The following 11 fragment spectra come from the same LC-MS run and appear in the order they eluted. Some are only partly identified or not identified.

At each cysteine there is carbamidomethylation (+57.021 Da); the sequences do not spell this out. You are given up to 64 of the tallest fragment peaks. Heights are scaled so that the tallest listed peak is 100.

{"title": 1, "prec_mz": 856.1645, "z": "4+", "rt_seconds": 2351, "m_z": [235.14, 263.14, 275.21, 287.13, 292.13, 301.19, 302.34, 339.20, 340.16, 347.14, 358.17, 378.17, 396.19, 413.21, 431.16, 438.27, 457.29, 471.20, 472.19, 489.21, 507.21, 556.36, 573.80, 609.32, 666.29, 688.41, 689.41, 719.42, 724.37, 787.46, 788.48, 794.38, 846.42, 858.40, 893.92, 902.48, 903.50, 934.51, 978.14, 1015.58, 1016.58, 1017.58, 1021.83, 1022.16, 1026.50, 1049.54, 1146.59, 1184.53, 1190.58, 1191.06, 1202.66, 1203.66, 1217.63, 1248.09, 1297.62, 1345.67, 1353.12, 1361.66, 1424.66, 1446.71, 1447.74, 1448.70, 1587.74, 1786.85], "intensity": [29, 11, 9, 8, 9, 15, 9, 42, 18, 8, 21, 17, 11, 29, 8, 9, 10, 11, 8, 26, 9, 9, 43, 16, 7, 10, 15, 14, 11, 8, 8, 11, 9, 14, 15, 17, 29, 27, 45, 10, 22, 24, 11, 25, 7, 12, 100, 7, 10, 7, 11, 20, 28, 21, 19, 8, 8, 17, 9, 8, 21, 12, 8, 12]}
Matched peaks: y3 +PGK (301.19) | y4 +R (457.29) | y5 +V (556.36) | y6 +Y (719.42) | y8 +SQ (934.51) | y9 +D (1049.54) | y10 +P (1146.59) | y10++ (573.80) | y11 +A (1217.63) | y11++ (609.32) | y12 +Q (1345.67) | y21++ (1190.58) | y22++ +D (1248.09) | y23++ +V (1297.62) | y24++ +Q (1361.66) | y26+++ +PL (978.14) | y27+++ +M (1021.83) | b4 (358.17) | b5 +M (489.21) | y24-NH3++ (1353.12) | y28-NH3++ (1587.74) | b4-H2O (340.16) | b5-H2O (471.20) | b5-NH3 (472.19) | int. VY-CO (235.14) | int. VY (263.14) | int. ASQ (287.13) | int. YQ (292.13) | int. PLQ (339.20) | int. SQM (347.14) | int. PLQV (438.27) | y27+++ 13C (1022.16)
Candidate: AASQMPLQVDDAMRPDSVYQAPDSQYVRPGK via the M+1 peak
How sure: 99%
Modified residues: none | Chemical formula: C146H230N42O49S2

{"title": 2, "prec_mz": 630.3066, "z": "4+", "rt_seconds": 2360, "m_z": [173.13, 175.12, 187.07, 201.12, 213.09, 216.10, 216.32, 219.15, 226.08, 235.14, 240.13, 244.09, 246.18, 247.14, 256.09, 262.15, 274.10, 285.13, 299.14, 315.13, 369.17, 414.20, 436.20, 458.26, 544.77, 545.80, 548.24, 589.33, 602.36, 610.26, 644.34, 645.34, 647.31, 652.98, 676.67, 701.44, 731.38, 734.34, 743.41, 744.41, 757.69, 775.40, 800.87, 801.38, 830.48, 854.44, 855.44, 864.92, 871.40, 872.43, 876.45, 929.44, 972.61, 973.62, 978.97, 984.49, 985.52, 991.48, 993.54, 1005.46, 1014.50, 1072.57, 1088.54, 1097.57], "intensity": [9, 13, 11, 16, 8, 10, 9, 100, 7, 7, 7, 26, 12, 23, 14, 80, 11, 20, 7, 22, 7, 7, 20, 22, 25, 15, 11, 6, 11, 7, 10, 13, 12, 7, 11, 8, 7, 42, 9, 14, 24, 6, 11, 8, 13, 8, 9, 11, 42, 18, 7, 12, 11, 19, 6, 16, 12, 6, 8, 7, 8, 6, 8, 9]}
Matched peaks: y1 +R (175.12) | y2 +S (262.15) | y5 +NGD (548.24) | y6 +V (647.31) | y7 +S (734.34) | y8 +H (871.40) | y8++ (436.20) | y9 +I (984.49) | y10 +L (1097.57) | y14++ (800.87) | y15++ +K (864.92) | y16++ +E (929.44) | y17++ +V (978.97) | y17+++ (652.98) | y18+++ +A (676.67) | y20+++ +NE (757.69) | b2 +FV (247.14) | a2 (219.15) | int. NE-CO (216.10) | int. NE-H2O (226.08) | int. NE (244.09) | int. NEA (315.13) | int. VNEA (414.20)
Candidate: FVNEAVEKDECVLIHSVNGDSR via the M+1 peak
How sure: 95%
Modified residues: only the fixed ones | Chemical formula: C106H169N31O38S | From protein: Putative Polynucleotide 3'-phosphatase / Polynucleotide 5'-hydroxy-kinase/Phosphatase (QR46_0155, A0A132P0L7) | Organism: Giardia duodenalis

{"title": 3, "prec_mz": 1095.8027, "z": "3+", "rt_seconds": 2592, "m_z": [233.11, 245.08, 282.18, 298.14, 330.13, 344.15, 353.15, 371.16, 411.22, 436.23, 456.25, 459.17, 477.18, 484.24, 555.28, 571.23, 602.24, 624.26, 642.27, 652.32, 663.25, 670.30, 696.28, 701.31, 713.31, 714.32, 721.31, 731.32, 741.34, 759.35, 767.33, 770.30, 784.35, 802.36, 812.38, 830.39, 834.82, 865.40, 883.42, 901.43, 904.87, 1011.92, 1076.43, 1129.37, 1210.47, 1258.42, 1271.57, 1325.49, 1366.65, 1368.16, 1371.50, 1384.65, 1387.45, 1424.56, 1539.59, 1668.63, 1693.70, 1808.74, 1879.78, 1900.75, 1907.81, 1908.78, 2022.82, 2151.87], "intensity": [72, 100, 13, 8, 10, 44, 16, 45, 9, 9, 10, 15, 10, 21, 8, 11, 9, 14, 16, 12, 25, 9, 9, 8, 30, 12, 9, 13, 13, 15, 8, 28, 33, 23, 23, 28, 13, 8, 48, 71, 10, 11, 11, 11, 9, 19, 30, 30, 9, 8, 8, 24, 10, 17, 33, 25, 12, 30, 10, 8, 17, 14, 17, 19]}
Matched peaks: y2 +VD (233.11) | y4 +DE (477.18) | y16 (1900.75) | b8 (759.35) | b9 +A (830.39) | b10 +A (901.43) | b14 (1271.57) | b15 +L (1384.65) | y3-H2O (344.15) | y4-H2O (459.17) | b3-H2O (282.18) | b7-H2O (670.30) | b8-H2O (741.34) | b9-H2O (812.38) | b10-H2O (883.42) | b15-H2O (1366.65) | int. DVD (330.13) | int. PASD (371.16) | int. PALE (411.22) | int. PASDL (484.24)
Candidate: VSLGDDTAAAPASDLPALEECHDEEDVDEVD via the M+1 peak
How sure: 60%

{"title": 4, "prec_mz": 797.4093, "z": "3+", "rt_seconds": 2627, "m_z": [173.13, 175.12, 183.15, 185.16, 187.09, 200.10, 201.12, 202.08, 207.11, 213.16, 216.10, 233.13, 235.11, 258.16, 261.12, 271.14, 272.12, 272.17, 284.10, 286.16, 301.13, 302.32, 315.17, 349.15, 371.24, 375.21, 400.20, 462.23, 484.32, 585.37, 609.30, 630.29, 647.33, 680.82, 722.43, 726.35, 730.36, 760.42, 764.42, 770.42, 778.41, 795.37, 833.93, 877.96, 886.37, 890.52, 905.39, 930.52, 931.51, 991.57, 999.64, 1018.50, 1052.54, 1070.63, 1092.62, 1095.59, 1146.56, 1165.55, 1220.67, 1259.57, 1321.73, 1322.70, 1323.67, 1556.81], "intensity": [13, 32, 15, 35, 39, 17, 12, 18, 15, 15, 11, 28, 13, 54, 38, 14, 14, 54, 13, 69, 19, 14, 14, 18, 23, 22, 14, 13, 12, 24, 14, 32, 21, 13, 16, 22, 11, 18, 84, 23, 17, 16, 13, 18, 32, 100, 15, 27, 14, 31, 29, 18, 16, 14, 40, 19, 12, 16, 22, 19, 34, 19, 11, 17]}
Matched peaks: y1 +R (175.12) | y2 +P (272.17) | y3 +V (371.24) | y4 +I (484.32) | y5 +T (585.37) | y6 +H (722.43) | y8 +PA (890.52) | y9 +T (991.57) | y10 +T (1092.62) | y11 +Q (1220.67) | y12 +T (1321.73) | y14++ +SF (778.41) | y16++ +AQ (877.96) | b2 +VW (286.16) | b3 +N (400.20) | y15-NH3++ (833.93) | a2 (258.16) | int. NSF (349.15)
Candidate: VWNSFAQSFTQTTPAHTIVPR via the M+2 peak
How sure: 95%
Modified residues: none | Chemical formula: C109H162N30O31

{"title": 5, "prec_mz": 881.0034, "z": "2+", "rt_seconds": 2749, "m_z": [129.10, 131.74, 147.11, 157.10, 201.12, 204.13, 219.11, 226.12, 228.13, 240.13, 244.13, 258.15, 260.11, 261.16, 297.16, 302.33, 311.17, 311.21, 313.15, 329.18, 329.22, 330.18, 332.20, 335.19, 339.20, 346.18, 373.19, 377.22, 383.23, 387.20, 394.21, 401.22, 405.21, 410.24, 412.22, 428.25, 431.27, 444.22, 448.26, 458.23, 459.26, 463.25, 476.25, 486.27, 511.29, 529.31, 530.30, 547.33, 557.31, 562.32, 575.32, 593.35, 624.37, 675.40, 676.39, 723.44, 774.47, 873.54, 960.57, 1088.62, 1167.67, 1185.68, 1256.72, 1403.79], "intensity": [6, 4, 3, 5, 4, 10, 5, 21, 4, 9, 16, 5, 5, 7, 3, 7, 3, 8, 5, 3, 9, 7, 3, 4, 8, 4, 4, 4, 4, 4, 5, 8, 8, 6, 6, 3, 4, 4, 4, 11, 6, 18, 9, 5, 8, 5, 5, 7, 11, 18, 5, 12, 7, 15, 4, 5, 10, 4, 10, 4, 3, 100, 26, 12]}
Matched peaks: y1 +K (147.11) | y3 +ST (335.19) | y5 +GA (463.25) | y6 +V (562.32) | y7 +I (675.40) | y8 +V (774.47) | y9 +V (873.54) | y10 +S (960.57) | y11 +Q (1088.62) | y12 +P (1185.68) | y12++ (593.35) | y13 +A (1256.72) | y14 +F (1403.79) | b2 +VG (157.10) | b3 +S (244.13) | b6 +LFA (575.32) | y12-H2O (1167.67) | b3-H2O (226.12) | b4-H2O (339.20) | b5-H2O (486.27) | b6-H2O (557.31) | a2 (129.10) | int. SL (201.12) | int. FA (219.11) | int. VGA (228.13) | int. GSL-H2O (240.13) | int. GSL (258.15) | int. LF (261.16) | int. APQ (297.16) | int. PQS (313.15) | int. LFA (332.20) | int. GSLF (405.21) | int. PQSV (412.22) | int. FAPQ (444.22) | int. PQSVV (511.29) | int. PQSVVI (624.37)
Candidate: VGSLFAPQSVVIVGASTK via the M+1 peak
How sure: 99%
Modified residues: none | Chemical formula: C80H134N20O24

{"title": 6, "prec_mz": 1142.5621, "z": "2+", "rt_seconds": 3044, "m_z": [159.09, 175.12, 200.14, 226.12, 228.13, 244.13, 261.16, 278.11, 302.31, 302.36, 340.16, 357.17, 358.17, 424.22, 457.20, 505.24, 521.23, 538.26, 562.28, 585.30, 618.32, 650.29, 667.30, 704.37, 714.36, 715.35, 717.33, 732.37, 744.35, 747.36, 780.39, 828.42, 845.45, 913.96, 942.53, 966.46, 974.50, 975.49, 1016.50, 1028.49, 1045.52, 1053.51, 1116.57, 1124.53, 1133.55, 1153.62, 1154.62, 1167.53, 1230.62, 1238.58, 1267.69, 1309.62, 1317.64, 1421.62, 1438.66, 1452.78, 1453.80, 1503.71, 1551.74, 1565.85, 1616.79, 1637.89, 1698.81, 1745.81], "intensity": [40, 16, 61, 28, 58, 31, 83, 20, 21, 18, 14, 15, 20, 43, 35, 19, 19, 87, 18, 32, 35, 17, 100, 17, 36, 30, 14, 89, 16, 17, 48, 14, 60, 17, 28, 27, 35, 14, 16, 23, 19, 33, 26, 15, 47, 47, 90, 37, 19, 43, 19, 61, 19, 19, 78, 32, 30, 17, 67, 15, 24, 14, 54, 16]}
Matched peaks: y2 +NK (261.16) | y3 +Y (424.22) | y4 +N (538.26) | y5 +E (667.30) | y6 +I (780.39) | y7 +W (966.46) | y8 +S (1053.51) | y9 +N (1167.53) | y10 +A (1238.58) | y11 +A (1309.62) | y12 +E (1438.66) | y13 +I (1551.74) | y14 +F (1698.81) | y15++ +K (913.96) | y18++ +GGD (1028.49) | b2 +NL (228.13) | b5 +GGD (457.20) | b6 +K (585.30) | b7 +F (732.37) | b8 +I (845.45) | b9 +E (974.50) | b10 +A (1045.52) | b11 +A (1116.57) | b12 +N (1230.62) | b13 +S (1317.64) | b14 +W (1503.71) | b15 +I (1616.79) | y2-NH3 (244.13) | y4-NH3 (521.23) | y12-NH3 (1421.62) | b7-H2O (714.36) | b7-NH3 (715.35) | b8-NH3 (828.42) | a2 (200.14) | a7 (704.37) | precursor-NH3++ (1133.55) | int. NY (278.11) | int. IEN (357.17) | int. GGDK (358.17) | Imm-W (159.09)
Candidate: NLGGDKFIEAANSWIENYNK via the M+1 peak
How sure: 99%
Modified residues: none | Chemical formula: C102H151N27O33

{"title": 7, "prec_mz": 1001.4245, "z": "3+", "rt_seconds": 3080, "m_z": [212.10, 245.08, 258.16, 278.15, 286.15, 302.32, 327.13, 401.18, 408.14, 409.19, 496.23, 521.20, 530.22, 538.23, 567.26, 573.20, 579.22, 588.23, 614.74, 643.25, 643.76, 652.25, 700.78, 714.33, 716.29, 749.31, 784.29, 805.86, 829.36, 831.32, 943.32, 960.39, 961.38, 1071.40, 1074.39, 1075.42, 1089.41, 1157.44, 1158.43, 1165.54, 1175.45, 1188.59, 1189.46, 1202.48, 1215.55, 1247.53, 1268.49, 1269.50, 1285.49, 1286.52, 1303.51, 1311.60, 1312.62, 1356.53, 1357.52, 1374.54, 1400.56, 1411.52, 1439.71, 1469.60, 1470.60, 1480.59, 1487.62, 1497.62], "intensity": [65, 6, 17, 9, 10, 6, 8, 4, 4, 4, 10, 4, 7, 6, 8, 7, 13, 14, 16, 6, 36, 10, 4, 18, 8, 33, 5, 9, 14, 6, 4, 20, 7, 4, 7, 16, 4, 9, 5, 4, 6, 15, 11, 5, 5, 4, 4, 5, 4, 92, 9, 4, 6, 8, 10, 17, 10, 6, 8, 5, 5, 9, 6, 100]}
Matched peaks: y2 +MK (278.15) | y3 +M (409.19) | y4 +S (496.23) | y5 +A (567.26) | y6 +F (714.33) | y7 +D (829.36) | y8 +M (960.39) | y9 +D (1075.42) | y10 +N (1189.46) | y11 +P (1286.52) | y11++ (643.76) | y12 +N (1400.56) | y12++ (700.78) | b2 +WV (286.15) | b3 +D (401.18) | b4 +E (530.22) | b6 +GE (716.29) | b7 +D (831.32) | b9 +EN (1074.39) | b10 +T (1175.45) | b12 +AG (1303.51) | b13 +A (1374.54) | b14 +L (1487.62) | y11-H2O (1268.49) | y11-NH3 (1269.50) | b10-H2O (1157.44) | b10-NH3 (1158.43) | b12-H2O (1285.49) | b13-H2O (1356.53) | b13-NH3 (1357.52) | b14-H2O (1469.60) | b14-NH3 (1470.60) | a2 (258.16) | int. NP (212.10) | int. DE (245.08) | int. PND (327.13) | int. PNDMD (573.20)
Candidate: WVDEGEDENTAGALP[Oxidation]NPNDMDFASMMK via the M+2 peak
How sure: 90%
Modified residues: oxidation on P15 | Chemical formula: C125H186N32O48S3

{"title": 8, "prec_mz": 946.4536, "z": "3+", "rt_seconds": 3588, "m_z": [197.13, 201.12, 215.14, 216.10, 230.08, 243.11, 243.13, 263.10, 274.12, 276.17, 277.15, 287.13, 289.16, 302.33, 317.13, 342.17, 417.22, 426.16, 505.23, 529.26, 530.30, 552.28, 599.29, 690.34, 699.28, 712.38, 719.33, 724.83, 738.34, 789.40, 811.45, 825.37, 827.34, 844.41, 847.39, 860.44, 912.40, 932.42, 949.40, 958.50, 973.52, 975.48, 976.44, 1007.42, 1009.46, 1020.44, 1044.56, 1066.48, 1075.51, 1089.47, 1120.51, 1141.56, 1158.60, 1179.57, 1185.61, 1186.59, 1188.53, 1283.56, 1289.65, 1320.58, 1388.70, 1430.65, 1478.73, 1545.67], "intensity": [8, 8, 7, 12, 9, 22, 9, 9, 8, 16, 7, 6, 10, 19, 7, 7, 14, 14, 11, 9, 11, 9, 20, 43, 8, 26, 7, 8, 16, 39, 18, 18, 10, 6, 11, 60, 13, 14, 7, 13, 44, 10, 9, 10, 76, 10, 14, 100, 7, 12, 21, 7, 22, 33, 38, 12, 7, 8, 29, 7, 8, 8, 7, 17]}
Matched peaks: y2 +NR (289.16) | y3 +Q (417.22) | y4 +I (530.30) | y5 +C (690.34) | y6 +V (789.40) | y7 +A (860.44) | y8 +L (973.52) | y9 +A (1044.56) | y10 +N (1158.60) | y11 +M (1289.65) | y12 +V (1388.70) | b9 (949.40) | b10 +A (1020.44) | b13 +SVN (1320.58) | y10-NH3 (1141.56) | b11-H2O (1089.47) | b12-H2O (1188.53) | b14-H2O (1430.65) | int. GGQ (243.11) | int. MNA (317.13) | int. VNQ (342.17)
Candidate: VLGGQM[Oxidation]MSEASVNQVMNALAVCIQNR via the M+1 peak
How sure: 50%
Runners-up: VLGGQMM[Oxidation]SEASVNQVMNALAVCIQNR via the M+1 peak (prob. 50%)

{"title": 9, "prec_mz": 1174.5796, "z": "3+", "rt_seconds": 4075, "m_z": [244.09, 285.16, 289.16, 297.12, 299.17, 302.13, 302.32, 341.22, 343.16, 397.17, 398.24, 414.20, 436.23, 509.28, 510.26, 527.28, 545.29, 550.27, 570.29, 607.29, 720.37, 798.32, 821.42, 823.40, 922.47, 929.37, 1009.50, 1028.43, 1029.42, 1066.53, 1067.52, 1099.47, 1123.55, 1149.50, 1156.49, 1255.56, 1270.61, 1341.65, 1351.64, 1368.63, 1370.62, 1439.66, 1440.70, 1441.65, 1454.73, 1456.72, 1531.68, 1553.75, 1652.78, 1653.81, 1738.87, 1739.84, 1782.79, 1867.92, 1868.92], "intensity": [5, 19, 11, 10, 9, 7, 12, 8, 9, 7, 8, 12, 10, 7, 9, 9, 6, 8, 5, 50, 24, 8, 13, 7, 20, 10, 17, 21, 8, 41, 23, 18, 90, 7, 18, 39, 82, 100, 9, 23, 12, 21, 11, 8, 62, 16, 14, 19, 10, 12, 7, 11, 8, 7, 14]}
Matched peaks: y2 +NR (289.16) | y3 +F (436.23) | y4 +N (550.27) | y5 +G (607.29) | y6 +L (720.37) | y7 +T (821.42) | y8 +T (922.47) | y9 +S (1009.50) | y10 +G (1066.53) | y11 +G (1123.55) | y12 +F (1270.61) | y13 +A (1341.65) | y14 +I (1454.73) | y17 +GQV (1738.87) | y18 +E (1867.92) | b3 +VSD (302.13) | b7 (798.32) | b8 +M (929.37) | b9 +V (1028.43) | b10 +A (1099.47) | b11 +G (1156.49) | b12 +V (1255.56) | b13 +L (1368.63) | b14 +A (1439.66) | b15 +N (1553.75) | b16 +V (1652.78) | y21-H2O++ (1067.52) | int. ANV (285.16) | int. LAN (299.17) | int. NVE (343.16) | int. VLAN (398.24) | int. ANVE (414.20) | y18 13C (1868.92)
Candidate: VSDMPMHMVAGVLANVEGQVIAFGGSTTLGNFNR via the M+2 peak
How sure: 98%
Modified residues: none | Chemical formula: C152H243N43O47S3

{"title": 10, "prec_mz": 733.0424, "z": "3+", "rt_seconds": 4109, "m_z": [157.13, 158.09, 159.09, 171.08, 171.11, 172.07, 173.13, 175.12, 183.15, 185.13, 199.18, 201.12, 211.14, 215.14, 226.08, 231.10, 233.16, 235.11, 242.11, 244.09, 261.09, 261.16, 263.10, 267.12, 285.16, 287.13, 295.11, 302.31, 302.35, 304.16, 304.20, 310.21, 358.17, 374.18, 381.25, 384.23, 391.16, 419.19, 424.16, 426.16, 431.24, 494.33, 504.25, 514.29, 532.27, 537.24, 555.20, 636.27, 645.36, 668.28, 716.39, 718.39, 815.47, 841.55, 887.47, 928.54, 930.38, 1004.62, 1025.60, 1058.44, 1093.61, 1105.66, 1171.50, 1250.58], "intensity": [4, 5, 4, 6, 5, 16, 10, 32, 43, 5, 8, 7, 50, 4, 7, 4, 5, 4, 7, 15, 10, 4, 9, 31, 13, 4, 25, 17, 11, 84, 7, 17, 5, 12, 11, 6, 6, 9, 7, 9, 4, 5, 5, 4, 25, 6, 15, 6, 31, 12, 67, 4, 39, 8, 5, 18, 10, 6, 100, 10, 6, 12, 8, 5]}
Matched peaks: y1 +R (175.12) | y2 +E (304.16) | y3 +D (419.19) | y4 +I (532.27) | y5 +I (645.36) | y6 +A (716.39) | y7 +V (815.47) | y8 +L (928.54) | y9 +P (1025.60) | b2 +MY (295.11) | b3 +M (426.16) | b4 +E (555.20) | b5 +L (668.28) | b7 +FD (930.38) | b8 +Q (1058.44) | b9 +L (1171.50) | y1-NH3 (158.09) | y2-NH3 (287.13) | a2 (267.12) | int. AI-CO (157.13) | int. VA (171.11) | int. LP-CO (183.15) | int. AI (185.13) | int. LP (211.14) | int. LF-CO (233.16) | int. FD-CO (235.11) | int. DQ (244.09) | int. ME (261.09) | int. LF (261.16) | int. FD (263.10) | int. PLV (310.21) | int. MEL (374.18) | int. PLVA (381.25) | int. FDQ (391.16) | int. YME (424.16) | int. PLVAI (494.33) | int. LFDQ (504.25) | int. YMEL (537.24)
Candidate: MYMELFDQLPLVAIIDER via the M+1 peak
How sure: 99%
Modified residues: none | Chemical formula: C100H158N22O29S2 | From protein: Serine/threonine-protein phosphatase (QR46_2387, A0A132NVA3) | Organism: Giardia duodenalis

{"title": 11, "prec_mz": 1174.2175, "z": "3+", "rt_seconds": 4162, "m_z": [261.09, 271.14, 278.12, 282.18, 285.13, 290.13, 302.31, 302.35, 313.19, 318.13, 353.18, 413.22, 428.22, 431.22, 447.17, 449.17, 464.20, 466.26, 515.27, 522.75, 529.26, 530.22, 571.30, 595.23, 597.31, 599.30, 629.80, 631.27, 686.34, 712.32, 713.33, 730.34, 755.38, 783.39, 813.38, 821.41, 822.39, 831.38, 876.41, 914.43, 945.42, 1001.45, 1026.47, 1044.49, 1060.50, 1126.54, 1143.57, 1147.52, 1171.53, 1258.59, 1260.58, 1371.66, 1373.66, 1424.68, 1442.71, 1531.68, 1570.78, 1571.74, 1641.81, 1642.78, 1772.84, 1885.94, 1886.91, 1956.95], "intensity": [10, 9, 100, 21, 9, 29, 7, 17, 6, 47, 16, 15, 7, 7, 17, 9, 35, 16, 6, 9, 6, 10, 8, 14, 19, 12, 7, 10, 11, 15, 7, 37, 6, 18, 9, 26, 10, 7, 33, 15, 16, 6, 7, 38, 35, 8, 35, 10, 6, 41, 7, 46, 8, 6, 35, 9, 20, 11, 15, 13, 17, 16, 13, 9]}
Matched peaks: y2 +MQ (278.12) | y3 +W (464.20) | y4 +M (595.23) | y7 +PAL (876.41) | y9 +PS (1060.50) | y10 +S (1147.52) | b2 +HF (285.13) | b4 +NM (530.22) | b5 +T (631.27) | b6 +V (730.34) | b7 +T (831.38) | b8 +N (945.42) | b9 +V (1044.49) | b9++ (522.75) | b10 +V (1143.57) | b11 +D (1258.59) | b11++ (629.80) | b12 +I (1371.66) | b12++ (686.34) | b13 +A (1442.71) | b14 +Q (1570.78) | b15 +A (1641.81) | b15++ (821.41) | b16 +M (1772.84) | b17 +L (1885.94) | b18 +A (1956.95) | y2-NH3 (261.09) | y3-NH3 (447.17) | b6-H2O (712.32) | b7-H2O (813.38) | b9-H2O (1026.47) | b10-NH3 (1126.54) | b13-H2O (1424.68) | b13-NH3++ (713.33) | int. AQA (271.14) | int. PAL (282.18) | int. MW-CO (290.13) | int. NVV (313.19) | int. MW (318.13) | int. PSPA (353.18) | int. PALM (413.22) | int. NVVD (428.22) | int. MWM (449.17) | int. PSPAL (466.26) | int. PALMW (599.30)
Candidate: HFNMTVTNVVDIAQAMLAQN[Deamidated]SSSPSPALMWMQ
How sure: 60%
Runners-up: HFNMTVTNVVDIAQAMLAQNSSSPSPALMWMQ via the M+1 peak (prob. 15%); HFNMTVTNVVDIAQAMLAQ[Deamidated]NSSSPSPALMWMQ (prob. 10%)

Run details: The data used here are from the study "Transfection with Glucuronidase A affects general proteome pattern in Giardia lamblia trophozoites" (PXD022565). Sample source (organism): Giardia duodenalis assemblage B. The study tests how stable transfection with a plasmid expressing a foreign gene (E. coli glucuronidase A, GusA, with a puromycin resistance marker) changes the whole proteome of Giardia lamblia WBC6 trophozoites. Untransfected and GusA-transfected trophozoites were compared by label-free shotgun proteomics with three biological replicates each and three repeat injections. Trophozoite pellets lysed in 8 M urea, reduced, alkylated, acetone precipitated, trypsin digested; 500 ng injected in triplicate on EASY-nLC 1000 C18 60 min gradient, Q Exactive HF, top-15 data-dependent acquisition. Sample conditions: strain: WBC6; material: trophozoites; genotype: wild type (untransfected); medium: modified TYI-S-33. The proteins had been digested by trypsin. Fragmentation by HCD; spectra measured on Q Exactive HF.